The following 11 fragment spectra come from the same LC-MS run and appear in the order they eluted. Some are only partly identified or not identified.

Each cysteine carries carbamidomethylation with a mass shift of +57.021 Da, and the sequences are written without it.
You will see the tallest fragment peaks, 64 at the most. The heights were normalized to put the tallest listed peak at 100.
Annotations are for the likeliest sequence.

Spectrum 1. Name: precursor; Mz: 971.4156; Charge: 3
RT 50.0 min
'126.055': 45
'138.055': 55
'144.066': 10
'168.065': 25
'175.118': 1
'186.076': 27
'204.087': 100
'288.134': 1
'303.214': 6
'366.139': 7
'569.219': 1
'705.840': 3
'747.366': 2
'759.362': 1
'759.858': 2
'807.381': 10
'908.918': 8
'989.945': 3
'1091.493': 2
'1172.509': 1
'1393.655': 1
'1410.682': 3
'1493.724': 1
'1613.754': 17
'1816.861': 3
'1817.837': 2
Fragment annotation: [(138.055, "oxonium HexNAc fragment"), (144.066, "oxonium HexNAc fragment"), (168.065, "oxonium HexNAc-2H2O"), (175.118, "y1"), (186.076, "oxonium HexNAc-H2O"), (204.087, "oxonium HexNAc"), (288.134, "b2"), (303.214, "y2"), (366.139, "oxonium HexHexNAc"), (705.840, "Y0++"), (807.381, "Y1++"), (908.918, "Y2++"), (989.945, "Y3++"), (1410.682, "Y0"), (1613.754, "Y1"), (1816.861, "Y2")]
Rank 1: TWSAFQN[Glycan:HexNAc5Hex3]GTDKR
ID confidence: highly likely
Other candidates: none found
Explained intensity: 82%

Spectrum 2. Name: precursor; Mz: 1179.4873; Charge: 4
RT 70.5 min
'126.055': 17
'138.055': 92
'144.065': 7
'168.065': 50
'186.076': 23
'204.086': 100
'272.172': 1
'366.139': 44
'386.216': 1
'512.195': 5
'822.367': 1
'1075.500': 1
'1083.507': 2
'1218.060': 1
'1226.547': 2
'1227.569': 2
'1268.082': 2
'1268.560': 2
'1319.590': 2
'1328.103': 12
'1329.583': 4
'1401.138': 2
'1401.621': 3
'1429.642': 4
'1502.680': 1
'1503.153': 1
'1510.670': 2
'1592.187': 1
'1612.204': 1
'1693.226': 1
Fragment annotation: [(138.055, "oxonium HexNAc fragment"), (144.065, "oxonium HexNAc fragment"), (168.065, "oxonium HexNAc-2H2O"), (186.076, "oxonium HexNAc-H2O"), (204.086, "oxonium HexNAc"), (272.172, "y2"), (366.139, "oxonium HexHexNAc"), (386.216, "y3"), (512.195, "oxonium HexHexNAcFuc"), (822.367, "y6"), (1083.507, "b9"), (1226.547, "Y0++"), (1328.103, "Y1++"), (1401.138, "Y1+Fuc++"), (1429.642, "Y2++"), (1502.680, "Y2+Fuc++"), (1510.670, "Y3++")]
Rank 1: KMLAQHCVDANNTFCFENPR, glycosylated (about 2263 Da of glycan, composition uncertain)
ID confidence: highly likely
Other candidates: none found

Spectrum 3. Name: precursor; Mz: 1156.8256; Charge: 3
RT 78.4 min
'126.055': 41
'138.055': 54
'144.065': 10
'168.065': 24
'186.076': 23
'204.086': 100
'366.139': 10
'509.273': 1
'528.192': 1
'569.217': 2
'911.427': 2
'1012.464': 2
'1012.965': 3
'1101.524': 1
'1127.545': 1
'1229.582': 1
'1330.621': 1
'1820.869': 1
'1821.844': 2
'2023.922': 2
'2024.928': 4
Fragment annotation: -
Rank 1: unknown

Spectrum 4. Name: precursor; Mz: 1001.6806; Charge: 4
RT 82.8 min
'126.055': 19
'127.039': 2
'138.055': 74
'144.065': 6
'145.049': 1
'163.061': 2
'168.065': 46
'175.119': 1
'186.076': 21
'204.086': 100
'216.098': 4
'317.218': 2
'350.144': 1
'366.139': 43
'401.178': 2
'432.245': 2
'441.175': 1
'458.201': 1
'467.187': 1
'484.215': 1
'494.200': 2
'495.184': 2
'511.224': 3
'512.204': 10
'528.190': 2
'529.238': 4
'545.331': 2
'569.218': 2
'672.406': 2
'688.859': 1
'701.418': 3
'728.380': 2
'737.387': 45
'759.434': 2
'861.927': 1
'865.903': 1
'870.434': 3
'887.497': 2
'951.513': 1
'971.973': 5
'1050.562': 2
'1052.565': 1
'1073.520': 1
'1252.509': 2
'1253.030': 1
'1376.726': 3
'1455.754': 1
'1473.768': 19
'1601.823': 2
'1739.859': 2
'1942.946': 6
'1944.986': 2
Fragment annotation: [(138.055, "oxonium HexNAc fragment"), (144.065, "oxonium HexNAc fragment"), (168.065, "oxonium HexNAc-2H2O"), (186.076, "oxonium HexNAc-H2O"), (204.086, "oxonium HexNAc"), (317.218, "y3"), (366.139, "oxonium HexHexNAc"), (432.245, "y4"), (528.190, "oxonium Hex2HexNAc"), (545.331, "y5"), (701.418, "y7"), (870.434, "Y0++"), (951.513, "y9"), (971.973, "Y1++"), (1052.565, "y10"), (1073.520, "Y2++"), (1739.859, "Y0"), (1942.946, "Y1")]
Rank 1: VISNNCTSYGVLDIGK with an N-glycan of about 2264 Da, composition not settled
ID confidence: highly likely
Other candidates: none found

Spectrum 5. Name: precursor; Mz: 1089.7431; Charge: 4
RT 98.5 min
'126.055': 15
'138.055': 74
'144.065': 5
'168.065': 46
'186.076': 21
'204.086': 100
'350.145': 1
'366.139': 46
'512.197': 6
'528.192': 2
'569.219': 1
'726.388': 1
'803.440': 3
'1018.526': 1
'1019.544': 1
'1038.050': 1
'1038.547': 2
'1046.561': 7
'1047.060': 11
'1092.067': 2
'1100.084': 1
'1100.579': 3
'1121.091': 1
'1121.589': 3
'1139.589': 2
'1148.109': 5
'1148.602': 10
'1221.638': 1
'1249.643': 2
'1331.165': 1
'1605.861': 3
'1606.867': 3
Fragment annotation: -
Rank 1: not identified

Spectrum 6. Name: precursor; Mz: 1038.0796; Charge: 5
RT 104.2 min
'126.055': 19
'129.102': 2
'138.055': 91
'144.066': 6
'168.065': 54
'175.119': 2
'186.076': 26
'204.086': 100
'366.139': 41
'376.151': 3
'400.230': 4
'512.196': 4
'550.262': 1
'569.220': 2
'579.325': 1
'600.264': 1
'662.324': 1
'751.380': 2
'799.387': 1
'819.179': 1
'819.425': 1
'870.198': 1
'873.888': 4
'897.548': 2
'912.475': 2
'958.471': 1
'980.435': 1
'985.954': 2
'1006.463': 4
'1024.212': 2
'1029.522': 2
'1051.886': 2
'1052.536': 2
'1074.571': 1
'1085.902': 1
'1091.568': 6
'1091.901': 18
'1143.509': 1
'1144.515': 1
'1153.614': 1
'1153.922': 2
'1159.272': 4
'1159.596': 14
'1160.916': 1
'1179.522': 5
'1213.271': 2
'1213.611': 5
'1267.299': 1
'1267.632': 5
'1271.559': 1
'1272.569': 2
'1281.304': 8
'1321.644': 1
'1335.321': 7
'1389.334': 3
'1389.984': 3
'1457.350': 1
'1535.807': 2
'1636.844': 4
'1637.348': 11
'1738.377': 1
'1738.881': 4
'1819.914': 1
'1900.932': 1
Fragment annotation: [(138.055, "oxonium HexNAc fragment"), (144.066, "oxonium HexNAc fragment"), (168.065, "oxonium HexNAc-2H2O"), (175.119, "y1"), (186.076, "oxonium HexNAc-H2O"), (204.086, "oxonium HexNAc"), (366.139, "oxonium HexHexNAc"), (400.230, "y3"), (662.324, "y5"), (799.387, "y6"), (912.475, "y7"), (1091.568, "Y1+++"), (1091.901, "Y1+++ iso1"), (1213.271, "Y3+++"), (1213.611, "Y3+++ iso1"), (1267.299, "Y4+++"), (1267.632, "Y4+++ iso1"), (1636.844, "Y1++"), (1637.348, "Y1++ iso1"), (1738.377, "Y2++"), (1738.881, "Y2++ iso1")]
Rank 1: KVLINFFVGTDDKNSTQHIIHFDQPR, glycosylated (about 2117 Da of glycan, composition uncertain)
ID confidence: highly likely
Other candidates: none found

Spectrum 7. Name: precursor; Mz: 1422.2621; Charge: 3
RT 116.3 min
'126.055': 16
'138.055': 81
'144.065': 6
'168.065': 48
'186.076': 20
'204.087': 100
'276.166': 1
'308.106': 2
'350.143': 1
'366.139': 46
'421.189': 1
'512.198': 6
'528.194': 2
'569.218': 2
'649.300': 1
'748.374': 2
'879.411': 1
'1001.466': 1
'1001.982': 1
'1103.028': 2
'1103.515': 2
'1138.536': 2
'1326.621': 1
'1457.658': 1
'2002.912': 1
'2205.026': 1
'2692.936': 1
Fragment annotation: [(138.055, "oxonium HexNAc fragment"), (144.065, "oxonium HexNAc fragment"), (168.065, "oxonium HexNAc-2H2O"), (186.076, "oxonium HexNAc-H2O"), (204.087, "oxonium HexNAc"), (276.166, "y2"), (308.106, "b2"), (366.139, "oxonium HexHexNAc"), (421.189, "b3"), (512.198, "oxonium HexHexNAcFuc"), (528.194, "oxonium Hex2HexNAc"), (649.300, "b5"), (748.374, "b6"), (879.411, "b7"), (1001.466, "Y0++"), (2205.026, "Y1")]
Rank 1: FCILDVMSTGSSSVGNATR carrying about 2263 Da of N-glycan of unsettled composition
ID confidence: highly likely
Other candidates: none found

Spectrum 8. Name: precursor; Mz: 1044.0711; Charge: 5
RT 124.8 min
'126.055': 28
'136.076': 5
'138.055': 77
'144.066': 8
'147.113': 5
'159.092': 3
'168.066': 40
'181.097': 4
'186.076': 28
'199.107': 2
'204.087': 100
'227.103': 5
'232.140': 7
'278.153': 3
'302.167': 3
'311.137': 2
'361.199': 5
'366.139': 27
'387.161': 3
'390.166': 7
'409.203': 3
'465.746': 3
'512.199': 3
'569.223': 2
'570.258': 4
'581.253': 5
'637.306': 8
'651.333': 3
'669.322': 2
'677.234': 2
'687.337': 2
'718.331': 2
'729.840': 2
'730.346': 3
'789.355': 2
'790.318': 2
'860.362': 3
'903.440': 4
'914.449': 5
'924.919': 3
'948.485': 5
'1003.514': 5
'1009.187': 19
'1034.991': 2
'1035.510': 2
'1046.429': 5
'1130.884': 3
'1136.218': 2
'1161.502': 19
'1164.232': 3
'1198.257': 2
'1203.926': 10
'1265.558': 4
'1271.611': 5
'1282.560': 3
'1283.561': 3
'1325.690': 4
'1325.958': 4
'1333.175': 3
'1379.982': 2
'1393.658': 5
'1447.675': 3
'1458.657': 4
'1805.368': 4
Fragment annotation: [(136.076, "imm Y"), (138.055, "oxonium HexNAc fragment"), (144.066, "oxonium HexNAc fragment"), (168.066, "oxonium HexNAc-2H2O"), (181.097, "int PT-H2O"), (186.076, "oxonium HexNAc-H2O"), (199.107, "int PT"), (204.087, "oxonium HexNAc"), (232.140, "y2"), (311.137, "int YF"), (366.139, "oxonium HexHexNAc"), (387.161, "b3"), (409.203, "y7++"), (465.746, "b8-H2O++"), (512.199, "oxonium HexHexNAcFuc"), (637.306, "b5"), (651.333, "b12++"), (718.331, "y6"), (914.449, "y8"), (948.485, "b8"), (1034.991, "Y4++++"), (1136.218, "Y0+++"), (1203.926, "Y1+++"), (1271.611, "Y2+++"), (1447.675, "b13-NH3"), (1805.368, "Y1++")]
Rank 1: RDDLHPTLPAGQYFLN[Glycan:HexNAc5Hex4Fuc1]ITYNYPVHSFDGR
ID confidence: highly likely
Other candidates: none found
Explained intensity: 66%

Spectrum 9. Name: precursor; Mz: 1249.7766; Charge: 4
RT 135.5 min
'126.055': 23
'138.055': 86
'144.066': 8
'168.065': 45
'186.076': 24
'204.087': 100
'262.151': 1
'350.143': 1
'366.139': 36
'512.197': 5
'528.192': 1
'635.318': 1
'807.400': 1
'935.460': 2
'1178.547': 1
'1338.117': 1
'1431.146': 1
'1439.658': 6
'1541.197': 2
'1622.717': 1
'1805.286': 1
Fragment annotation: [(138.055, "oxonium HexNAc fragment"), (144.066, "oxonium HexNAc fragment"), (168.065, "oxonium HexNAc-2H2O"), (186.076, "oxonium HexNAc-H2O"), (204.087, "oxonium HexNAc"), (262.151, "y2"), (366.139, "oxonium HexHexNAc"), (512.197, "oxonium HexHexNAcFuc"), (528.192, "oxonium Hex2HexNAc"), (635.318, "y5"), (807.400, "y7"), (935.460, "y9"), (1178.547, "y11"), (1338.117, "Y0++"), (1439.658, "Y1++"), (1541.197, "Y2++")]
Rank 1: DSGFFMHFNTSILNEGATAMLESR carrying about 2321 Da of N-glycan of unsettled composition
ID confidence: highly likely
Other candidates: none found

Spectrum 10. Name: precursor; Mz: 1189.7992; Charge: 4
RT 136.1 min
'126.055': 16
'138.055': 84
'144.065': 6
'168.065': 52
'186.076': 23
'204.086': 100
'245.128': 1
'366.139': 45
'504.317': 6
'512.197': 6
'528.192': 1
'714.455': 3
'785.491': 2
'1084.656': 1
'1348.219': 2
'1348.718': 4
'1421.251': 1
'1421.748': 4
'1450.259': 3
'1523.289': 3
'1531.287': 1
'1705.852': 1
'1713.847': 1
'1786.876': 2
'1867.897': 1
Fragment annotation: [(138.055, "oxonium HexNAc fragment"), (144.065, "oxonium HexNAc fragment"), (168.065, "oxonium HexNAc-2H2O"), (186.076, "oxonium HexNAc-H2O"), (204.086, "oxonium HexNAc"), (245.128, "int PF"), (366.139, "oxonium HexHexNAc"), (504.317, "y4"), (512.197, "oxonium HexHexNAcFuc"), (528.192, "oxonium Hex2HexNAc"), (714.455, "y6"), (785.491, "y7"), (1084.656, "y9"), (1348.219, "Y1++"), (1348.718, "Y1++ iso1"), (1421.251, "Y1+Fuc++"), (1421.748, "Y1+Fuc++ iso1")]
Rank 1: SNVTRPSEFNYIWIAPIPFLK, glycosylated (about 2264 Da of glycan, composition uncertain)
ID confidence: highly likely
Other candidates: none found

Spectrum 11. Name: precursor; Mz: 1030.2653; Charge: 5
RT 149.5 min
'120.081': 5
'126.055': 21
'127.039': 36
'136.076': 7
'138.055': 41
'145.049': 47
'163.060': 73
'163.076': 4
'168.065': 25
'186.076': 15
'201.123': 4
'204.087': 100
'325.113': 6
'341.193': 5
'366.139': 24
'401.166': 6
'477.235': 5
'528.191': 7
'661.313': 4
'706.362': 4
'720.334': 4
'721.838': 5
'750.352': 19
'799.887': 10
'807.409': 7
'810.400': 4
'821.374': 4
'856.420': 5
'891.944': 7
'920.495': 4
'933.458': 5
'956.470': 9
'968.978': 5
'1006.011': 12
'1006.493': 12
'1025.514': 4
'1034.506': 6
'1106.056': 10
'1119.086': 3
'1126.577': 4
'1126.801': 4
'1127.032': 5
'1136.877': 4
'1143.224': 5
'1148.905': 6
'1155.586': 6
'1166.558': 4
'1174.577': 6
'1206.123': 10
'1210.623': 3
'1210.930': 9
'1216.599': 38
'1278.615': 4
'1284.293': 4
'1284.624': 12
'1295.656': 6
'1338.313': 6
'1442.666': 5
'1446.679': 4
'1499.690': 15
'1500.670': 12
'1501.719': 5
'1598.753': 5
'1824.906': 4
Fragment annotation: [(120.081, "imm F"), (136.076, "imm Y"), (138.055, "oxonium HexNAc fragment"), (168.065, "oxonium HexNAc-2H2O"), (186.076, "oxonium HexNAc-H2O"), (201.123, "int VT"), (204.087, "oxonium HexNAc"), (341.193, "y3"), (366.139, "oxonium HexHexNAc"), (401.166, "int GDDL"), (528.191, "oxonium Hex2HexNAc"), (661.313, "b12++"), (706.362, "y6"), (720.334, "b6"), (721.838, "y12++"), (750.352, "y13++"), (799.887, "y14++"), (807.409, "y7"), (821.374, "b7"), (856.420, "y15++"), (891.944, "y16++"), (920.495, "y8"), (956.470, "y17++"), (1006.011, "y18++"), (1006.493, "a9"), (1034.506, "b9"), (1106.056, "y20++"), (1148.905, "Y0+++"), (1155.586, "y21++"), (1166.558, "y10"), (1206.123, "y22++"), (1216.599, "b11-H2O"), (1284.293, "Y2+++"), (1284.624, "Y2+++ iso1"), (1338.313, "Y3+++"), (1442.666, "y12"), (1499.690, "y13"), (1598.753, "y14")]
Rank 1: RGDDLYTN[Glycan:HexNAc2Hex8]VTVSLVEALVGFEMDITHLDGHK
ID confidence: highly likely
Other candidates: none found
Explained intensity: 62%

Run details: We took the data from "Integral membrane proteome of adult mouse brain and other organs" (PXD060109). The biological source of the sample is Mus musculus. Sample details: genotype: wild type; material: kidney; extract: integral membrane fraction (carbonate-extracted); time: adult. Protein digestion was performed with trypsin.